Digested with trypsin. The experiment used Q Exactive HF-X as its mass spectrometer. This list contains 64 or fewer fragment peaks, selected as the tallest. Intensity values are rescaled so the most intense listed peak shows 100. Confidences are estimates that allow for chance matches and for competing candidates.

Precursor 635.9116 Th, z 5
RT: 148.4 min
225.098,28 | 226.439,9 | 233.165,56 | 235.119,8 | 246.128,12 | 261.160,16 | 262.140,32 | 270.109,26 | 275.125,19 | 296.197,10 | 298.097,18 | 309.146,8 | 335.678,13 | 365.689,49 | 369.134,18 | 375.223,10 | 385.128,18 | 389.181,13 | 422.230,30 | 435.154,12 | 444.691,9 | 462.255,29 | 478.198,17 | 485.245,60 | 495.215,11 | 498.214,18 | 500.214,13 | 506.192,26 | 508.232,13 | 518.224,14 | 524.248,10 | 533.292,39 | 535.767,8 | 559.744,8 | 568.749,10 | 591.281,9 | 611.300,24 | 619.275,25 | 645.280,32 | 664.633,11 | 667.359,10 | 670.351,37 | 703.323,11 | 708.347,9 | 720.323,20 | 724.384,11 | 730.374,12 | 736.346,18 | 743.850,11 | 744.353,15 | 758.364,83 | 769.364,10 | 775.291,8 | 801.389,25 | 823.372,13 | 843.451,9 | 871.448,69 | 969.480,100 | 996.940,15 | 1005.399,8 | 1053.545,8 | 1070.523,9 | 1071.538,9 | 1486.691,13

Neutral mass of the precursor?
3174.522 Da, where the mass equals 5 times (m/z − 1.00728).

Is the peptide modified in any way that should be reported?
Yes. Modification(s): carbamidomethylation on C5 and carbamidomethylation on C12.

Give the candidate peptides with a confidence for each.
FLSHC[+57.0215]LLVTLAC[+57.0215]HHPGDFTPAMHASLDK
Probability correct: 0.99

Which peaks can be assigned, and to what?
- 225.098: int SH
- 233.165: a2
- 235.119: int HP
- 261.160: b2
- 262.140: y2
- 270.109: int PGD
- 275.125: int HH
- 298.097: int HC[+57.0215]
- 335.678: y6 2+
- 369.134: int AC[+57.0215]H
- 375.223: y3
- 385.128: int SHC[+57.0215]
- 435.154: int C[+57.0215]HH
- 462.255: y4
- 485.245: b4
- 498.214: int LSHC[+57.0215]
- 506.192: int AC[+57.0215]HH
- 508.232: int PAMHA
- 518.224: int PGDFT
- 533.292: y5
- 535.767: y10 2+
- 645.280: b5
- 664.633: y18 3+
- 670.351: y6
- 730.374: a6
- 736.346: b19 3+
- 743.850: y14 2+
- 744.353: y14 2+ 13C
- 758.364: b6
- 801.389: y7
- 843.451: a7
- 871.448: b7
- 969.480: y9
- 1053.545: b9-H2O
- 1070.523: y10
- 1486.691: y14

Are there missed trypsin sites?
No site was missed.

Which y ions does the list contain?
y2, y3, y4, y5, y6, y7, y9, y10, y14 and y18.

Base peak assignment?
Assignment for m/z 969.480: y9, i.e. the last 9 residues (PAMHASLDK), charge 1+.

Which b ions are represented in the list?
b2, b4, b5, b6, b7 and b19.